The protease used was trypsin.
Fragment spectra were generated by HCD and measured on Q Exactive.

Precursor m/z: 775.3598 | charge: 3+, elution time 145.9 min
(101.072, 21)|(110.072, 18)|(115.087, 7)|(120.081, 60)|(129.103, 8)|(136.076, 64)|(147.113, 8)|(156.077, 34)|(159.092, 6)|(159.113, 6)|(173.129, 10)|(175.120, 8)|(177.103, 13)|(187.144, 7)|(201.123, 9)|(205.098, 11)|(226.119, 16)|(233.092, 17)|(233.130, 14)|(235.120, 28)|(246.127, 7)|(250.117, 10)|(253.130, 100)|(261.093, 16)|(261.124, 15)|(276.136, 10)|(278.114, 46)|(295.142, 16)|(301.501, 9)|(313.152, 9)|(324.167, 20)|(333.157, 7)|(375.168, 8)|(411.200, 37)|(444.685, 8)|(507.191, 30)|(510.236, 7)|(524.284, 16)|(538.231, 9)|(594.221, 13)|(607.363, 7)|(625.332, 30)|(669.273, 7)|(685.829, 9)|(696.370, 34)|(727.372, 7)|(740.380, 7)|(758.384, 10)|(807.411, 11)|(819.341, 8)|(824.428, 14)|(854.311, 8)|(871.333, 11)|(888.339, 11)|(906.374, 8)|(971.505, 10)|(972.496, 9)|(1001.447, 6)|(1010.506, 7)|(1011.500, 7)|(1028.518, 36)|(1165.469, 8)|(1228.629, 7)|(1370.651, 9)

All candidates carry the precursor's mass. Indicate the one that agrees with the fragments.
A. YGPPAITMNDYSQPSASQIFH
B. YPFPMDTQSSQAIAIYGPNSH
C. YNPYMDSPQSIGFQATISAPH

It's C: YNPYMDSPQSIGFQATISAPH. A count of matched b and y ions gives 1 for A, 3 for B and 17 for C.

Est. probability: 99%
Marked peaks:
Imm-Q	101.072
Imm-H	110.072
Imm-F	120.081
Imm-Y	136.076
y1	156.077
internal-SI-CO	173.129
internal-GF-CO	177.103
internal-SI	201.123
internal-GF	205.098
internal-PQ	226.119
internal-PY-CO	233.130
y2-H2O	235.120
a2	250.117
y2	253.130
internal-PY	261.124
internal-FQ	276.136
b2	278.114
internal-SPQ-H2O	295.142
internal-SPQ	313.152
y3	324.167
internal-GFQ	333.157
b3	375.168
y4	411.200
internal-PYMD	507.191
a4	510.236
y5	524.284
b4	538.231
internal-PYMDS	594.221
y6	625.332
b5	669.273
y7	696.370
y14^2	727.372
y8	824.428
b7-NH3	854.311
b7	871.333
y9	971.505
y10-H2O	1010.506
y10-NH3	1011.500
y10	1028.518
b10-H2O	1165.469
y12	1228.629